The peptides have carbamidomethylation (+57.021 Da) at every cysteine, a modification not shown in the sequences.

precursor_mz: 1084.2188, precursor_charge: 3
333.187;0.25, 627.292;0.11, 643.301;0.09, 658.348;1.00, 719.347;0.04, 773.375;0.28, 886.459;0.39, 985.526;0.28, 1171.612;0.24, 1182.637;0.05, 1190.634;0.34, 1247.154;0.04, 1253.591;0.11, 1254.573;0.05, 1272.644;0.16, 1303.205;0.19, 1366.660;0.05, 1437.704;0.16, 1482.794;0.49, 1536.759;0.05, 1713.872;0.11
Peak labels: y3 333.187; y6 658.348; y7 773.375; y8 886.459; y9 985.526; y10 1171.612; y11 1272.644; y13 1482.794; y16 1713.872; b12 1253.591; b12^2 627.292; b13 1366.660; b14 1437.704; b14^2 719.347; b15 1536.759
Top hit: YPEHGILGEEAGIAVGSSPLTWVLDPIDGTR at M+1
Assignment confidence: 90%
Formula: C146H225N37O47
Backbone bonds with an ion: 12 of 30
Precursor neutral mass: 3249.635 Da (M+1 peak)
Residues whose order the peaks leave open: Y1-G12, G16-S18, P19-L20, P26-D28, G29-R31

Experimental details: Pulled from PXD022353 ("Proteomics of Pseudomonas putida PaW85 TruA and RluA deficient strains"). Origin (species): Pseudomonas putida KT2440. Recorded for this sample: strain: PaW85 (KT2440 isogenic); material: whole cells; genotype: rluA deletion; medium: M9 glucose + casamino acids; time: mid-log phase. The enzyme used for digestion was trypsin. MS/MS acquired on LTQ Orbitrap XL.